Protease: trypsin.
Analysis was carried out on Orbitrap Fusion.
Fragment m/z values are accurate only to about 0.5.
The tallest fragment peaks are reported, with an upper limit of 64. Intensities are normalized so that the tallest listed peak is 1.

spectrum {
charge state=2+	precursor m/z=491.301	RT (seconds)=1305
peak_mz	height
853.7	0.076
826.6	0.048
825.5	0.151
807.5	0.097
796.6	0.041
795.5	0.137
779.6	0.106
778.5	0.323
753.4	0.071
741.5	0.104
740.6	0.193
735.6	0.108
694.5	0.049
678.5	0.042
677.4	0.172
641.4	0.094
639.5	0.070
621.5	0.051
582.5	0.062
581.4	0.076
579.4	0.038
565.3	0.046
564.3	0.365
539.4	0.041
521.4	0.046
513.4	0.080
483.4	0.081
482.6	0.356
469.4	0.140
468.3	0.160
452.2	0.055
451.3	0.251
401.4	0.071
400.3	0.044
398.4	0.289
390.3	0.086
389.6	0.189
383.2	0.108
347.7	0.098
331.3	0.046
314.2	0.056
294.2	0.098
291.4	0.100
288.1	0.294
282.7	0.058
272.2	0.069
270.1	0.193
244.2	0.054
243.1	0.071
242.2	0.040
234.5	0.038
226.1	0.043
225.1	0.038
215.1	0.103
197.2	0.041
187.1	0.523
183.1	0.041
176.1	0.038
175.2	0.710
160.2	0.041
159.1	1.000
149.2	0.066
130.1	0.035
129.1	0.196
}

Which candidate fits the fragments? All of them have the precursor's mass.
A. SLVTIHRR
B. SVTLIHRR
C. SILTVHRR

B

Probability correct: 0.99
Ions assigned: 159.1 [a2] | 175.2 [y1] | 187.1 [b2] | 270.1 [b3-H2O] | 288.1 [b3] | 291.4 [y4 2+] | 314.2 [y2-NH3] | 331.3 [y2] | 347.7 [y5 2+] | 383.2 [b4-H2O] | 398.4 [y6 2+] | 401.4 [b4] | 451.3 [y3-NH3] | 452.2 [y3-NH3 13C] | 468.3 [y3] | 482.6 [precursor-H2O 2+] | 564.3 [y4-NH3] | 565.3 [y4-NH3 13C] | 581.4 [y4] | 677.4 [y5-NH3] | 678.5 [y5-NH3 13C] | 694.5 [y5] | 778.5 [y6-NH3] | 779.6 [y6-NH3 13C] | 795.5 [y6] | 796.6 [y6 13C] | 807.5 [b7]